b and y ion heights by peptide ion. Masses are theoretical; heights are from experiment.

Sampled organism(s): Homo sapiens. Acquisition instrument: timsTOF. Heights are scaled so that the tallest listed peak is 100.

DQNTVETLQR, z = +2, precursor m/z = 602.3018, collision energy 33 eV
244.093 = 27.91 [b2]
303.178 = 19.89 [y2]
358.136 = 28.32 [b3]
416.262 = 31.74 [y3]
459.183 = 29.52 [b4]
517.309 = 40.97 [y4]
558.252 = 12.25 [b5]
646.352 = 61.67 [y5]
687.294 = 11.24 [b6]
745.420 = 100.00 [y6]
846.468 = 43.58 [y7]
960.511 = 38.96 [y8]
1088.569 = 14.26 [y9]

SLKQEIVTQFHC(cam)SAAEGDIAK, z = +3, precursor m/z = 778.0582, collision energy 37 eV
331.234 = 49.68 [y3]
457.277 = 36.47 [b4]
579.764 = 100.00 [y11++]
586.320 = 28.30 [b5]
632.325 = 17.61 [y6]
656.356 = 47.17 [b11++]
699.404 = 6.92 [b6]
717.328 = 72.95 [y13++]
736.372 = 30.81 [b12++]
774.399 = 45.92 [y8]
850.925 = 50.93 [b15++]
861.431 = 32.71 [y9]
873.928 = 43.41 [y16++]
938.449 = 34.59 [y17++]
1001.470 = 38.35 [b18++]
1002.478 = 42.77 [y18++]
1021.462 = 52.20 [y10]
1158.521 = 24.52 [y11]
1311.706 = 17.61 [b11]

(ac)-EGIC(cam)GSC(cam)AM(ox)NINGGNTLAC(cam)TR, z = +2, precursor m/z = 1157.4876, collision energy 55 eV
436.197 = 58.45 [y3]
507.234 = 100.00 [y4]
620.318 = 94.38 [y5]
892.431 = 67.43 [y8]
949.452 = 51.71 [y9]

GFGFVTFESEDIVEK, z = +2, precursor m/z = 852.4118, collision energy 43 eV
262.119 = 50.88 [b3]
276.155 = 50.88 [y2]
375.224 = 33.15 [y3]
409.187 = 73.14 [b4]
488.308 = 39.99 [y4]
508.255 = 48.00 [b5]
603.335 = 36.57 [y5]
609.303 = 11.43 [b6]
732.377 = 48.00 [y6]
756.372 = 55.42 [b7]
819.409 = 22.29 [y7]
885.414 = 43.43 [b8]
948.452 = 57.13 [y8]
1095.520 = 30.86 [y9]
1196.568 = 100.00 [y10]
1295.637 = 39.99 [y11]
1329.600 = 18.29 [b12]

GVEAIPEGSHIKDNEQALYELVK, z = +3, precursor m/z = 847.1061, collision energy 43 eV
286.140 = 36.57 [b3]
357.177 = 100.00 [b4]
359.265 = 32.47 [y3]
470.261 = 20.15 [b5]
488.308 = 16.04 [y4]
651.371 = 33.20 [y5]
764.455 = 25.00 [y6]
835.492 = 3.36 [y7]
840.410 = 7.84 [b9]
888.432 = 18.65 [b17++]
922.481 = 16.04 [y16++]
963.551 = 19.40 [y8]
1026.505 = 35.82 [b19++]
1035.529 = 41.04 [y18++]
1092.071 = 40.31 [y19++]
1092.594 = 15.30 [y9]
1192.111 = 26.12 [y21++]
1321.663 = 3.73 [y11]

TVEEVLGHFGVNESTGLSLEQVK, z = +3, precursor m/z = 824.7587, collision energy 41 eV
330.166 = 32.81 [b3]
352.203 = 22.13 [y6++]
374.240 = 13.83 [y3]
433.224 = 38.75 [b8++]
459.209 = 100.00 [b4]
503.282 = 18.97 [y4]
531.295 = 34.40 [y10++]
535.269 = 32.42 [b10++]
558.277 = 31.23 [b5]
616.366 = 20.56 [y5]
703.398 = 77.88 [y6]
706.346 = 26.10 [b13++]
728.383 = 14.62 [b7]
804.417 = 45.85 [y15++]
816.483 = 31.23 [y7]
828.897 = 30.03 [b16++]
865.441 = 24.11 [b8]
872.947 = 28.05 [y16++]
873.504 = 82.62 [y8]
901.458 = 52.20 [y17++]
958.000 = 43.09 [y18++]
974.552 = 19.76 [y9]
1012.510 = 10.28 [b9]
1050.018 = 29.64 [b20++]
1061.584 = 22.13 [y10]
1069.531 = 3.95 [b10]
1072.055 = 37.16 [y20++]
1114.047 = 31.23 [b21++]
1136.576 = 58.11 [y21++]
1168.600 = 18.58 [b11]
1190.626 = 50.98 [y11]
1282.643 = 8.30 [b12]
1304.669 = 37.55 [y12]

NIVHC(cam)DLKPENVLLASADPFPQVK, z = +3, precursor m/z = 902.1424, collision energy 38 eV
374.240 = 9.03 [y3]
471.293 = 22.29 [y4]
539.279 = 22.60 [b9++]
618.361 = 17.16 [y5]
624.292 = 7.53 [b5]
710.356 = 26.81 [b12++]
715.414 = 39.16 [y6]
739.319 = 14.76 [b6]
766.898 = 25.61 [b13++]
823.440 = 15.06 [b14++]
830.441 = 13.55 [y7]
852.403 = 10.54 [b7]
858.959 = 22.89 [b15++]
901.478 = 26.20 [y8]
902.475 = 100.00 [b16++]
988.510 = 7.23 [y9]
995.507 = 23.50 [b18++]
1044.033 = 13.55 [b19++]
1059.547 = 9.03 [y10]
1117.567 = 20.48 [b20++]
1172.631 = 2.71 [y11]
1189.612 = 22.89 [y21++]
1206.594 = 5.42 [b10]
1279.657 = 29.22 [b23++]
1285.715 = 25.90 [y12]

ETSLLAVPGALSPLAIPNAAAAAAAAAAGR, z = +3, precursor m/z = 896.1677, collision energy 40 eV
431.214 = 60.16 [b4]
445.252 = 24.82 [y5]
516.289 = 42.85 [y6]
577.307 = 100.00 [y14++]
587.326 = 36.84 [y7]
615.335 = 60.16 [b6]
633.849 = 62.40 [y15++]
658.363 = 36.84 [y8]
714.403 = 40.60 [b7]
729.400 = 14.28 [y9]
800.437 = 60.89 [y10]
811.456 = 15.04 [b8]
871.474 = 25.56 [y11]
942.512 = 31.57 [y12]
987.050 = 54.15 [y23++]
1052.599 = 51.12 [b11]
1072.103 = 44.36 [y25++]
1139.631 = 16.54 [b12]
1153.607 = 66.16 [y14]

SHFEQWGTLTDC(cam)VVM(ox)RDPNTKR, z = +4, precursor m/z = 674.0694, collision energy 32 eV
225.098 = 62.11 [b2]
404.262 = 17.65 [y3]
436.688 = 50.34 [b7++]
487.212 = 61.43 [b8++]
501.209 = 31.37 [b4]
517.264 = 64.70 [y8++]
518.305 = 45.09 [y4]
543.754 = 69.92 [b9++]
566.798 = 23.54 [y9++]
594.278 = 54.88 [b10++]
615.357 = 32.03 [y5]
616.332 = 55.57 [y10++]
629.268 = 73.88 [b5]
696.348 = 66.02 [y11++]
753.861 = 81.69 [y12++]
804.385 = 100.00 [y13++]
815.347 = 55.57 [b6]
860.927 = 62.74 [y14++]
872.369 = 20.91 [b7]
911.451 = 43.80 [y15++]
939.962 = 47.07 [y16++]
973.416 = 43.14 [b8]
1086.500 = 8.50 [b9]

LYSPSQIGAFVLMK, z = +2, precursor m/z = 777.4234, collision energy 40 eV
277.155 = 55.57 [b2]
364.187 = 70.36 [b3]
391.237 = 34.81 [y3]
461.239 = 42.97 [b4]
637.374 = 34.81 [y5]
676.330 = 39.99 [b6]
708.411 = 44.43 [y6]
765.433 = 100.00 [y7]
789.414 = 61.47 [b7]
878.517 = 33.33 [y8]
1006.575 = 37.77 [y9]
1093.607 = 29.64 [y10]
1190.660 = 20.74 [y11]

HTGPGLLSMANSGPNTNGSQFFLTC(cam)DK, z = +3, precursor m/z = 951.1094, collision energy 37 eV
422.170 = 71.97 [y3]
523.218 = 59.81 [y4]
563.294 = 65.43 [b6]
573.268 = 42.99 [y9++]
636.302 = 35.52 [y5]
676.378 = 93.46 [b7]
709.324 = 81.30 [y12++]
763.410 = 67.29 [b8]
768.367 = 58.89 [b16++]
783.371 = 42.99 [y6]
894.450 = 58.89 [b9]
930.439 = 50.49 [y7]
943.921 = 9.34 [y17++]
965.487 = 29.91 [b10]
1079.530 = 100.00 [b11]
1145.530 = 19.63 [y9]
1166.562 = 60.74 [b12]
1202.551 = 38.31 [y10]
1278.597 = 24.30 [y24++]

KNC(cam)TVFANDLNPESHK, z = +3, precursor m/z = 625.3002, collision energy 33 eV
371.204 = 51.32 [y3]
375.684 = 20.00 [b6++]
411.202 = 67.82 [b7++]
470.230 = 78.27 [y8++]
500.246 = 57.37 [y4]
527.252 = 60.89 [y9++]
597.299 = 27.83 [y5]
603.292 = 67.82 [b5]
711.342 = 53.91 [y6]
736.362 = 79.98 [y13++]
750.360 = 26.95 [b6]
821.397 = 58.25 [b7]
824.426 = 100.00 [y7]
939.453 = 44.34 [y8]
1050.467 = 33.91 [b9]
1053.496 = 42.60 [y9]
1124.533 = 40.87 [y10]
1163.551 = 42.60 [b10]
1271.601 = 19.13 [y11]